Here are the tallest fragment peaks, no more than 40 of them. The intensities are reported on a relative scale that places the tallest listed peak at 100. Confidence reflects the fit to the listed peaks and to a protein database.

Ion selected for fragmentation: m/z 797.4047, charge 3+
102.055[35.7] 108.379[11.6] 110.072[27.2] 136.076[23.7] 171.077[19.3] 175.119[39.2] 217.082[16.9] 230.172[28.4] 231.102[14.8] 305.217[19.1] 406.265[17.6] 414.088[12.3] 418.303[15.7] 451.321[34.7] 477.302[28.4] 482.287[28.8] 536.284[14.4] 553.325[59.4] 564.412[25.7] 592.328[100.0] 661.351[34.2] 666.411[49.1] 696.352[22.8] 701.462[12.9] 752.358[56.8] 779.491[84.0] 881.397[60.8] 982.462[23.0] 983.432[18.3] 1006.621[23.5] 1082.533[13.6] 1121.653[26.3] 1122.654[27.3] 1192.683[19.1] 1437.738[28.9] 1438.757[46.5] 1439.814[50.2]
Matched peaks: Imm-E (102.055) | Imm-H (110.072) | y(1) (175.119) | int(SE) (217.082) | cleaved tag (305.217) | b(1) (406.265) | b(2) (477.302) | y(4) (482.287) | y(5) (553.325) | b(3) (592.328) | y(6) (666.411) | b(4) (752.358) | y(7) (779.491) | b(5) (881.397) | b(6) (982.462) | y(9) (1006.621) | y(10) (1121.653) | y(10) isotope (1122.654) | y(11) (1192.683)
Candidates, best first:
1. (tmtpro)-TADC(cam)ETSEADNILLAGHLR (0.99)
Modifications: a TMTpro tag on the N-terminus and carbamidomethylation on C4
Calculated mass: 2389.1868 Da
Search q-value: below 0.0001
Species: Mus musculus
Measured neutral mass: 2389.192 Da

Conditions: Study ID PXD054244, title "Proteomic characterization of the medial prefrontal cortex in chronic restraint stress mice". The sample derives from Mus musculus. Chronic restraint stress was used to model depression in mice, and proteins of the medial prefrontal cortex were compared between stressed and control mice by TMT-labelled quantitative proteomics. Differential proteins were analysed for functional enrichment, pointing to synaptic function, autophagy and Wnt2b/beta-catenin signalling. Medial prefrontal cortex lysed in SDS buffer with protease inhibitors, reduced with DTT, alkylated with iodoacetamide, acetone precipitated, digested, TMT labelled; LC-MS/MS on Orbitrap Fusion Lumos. Sample details: material: medial prefrontal cortex. Proteolysis was carried out with trypsin. Data acquired on Orbitrap Fusion Lumos.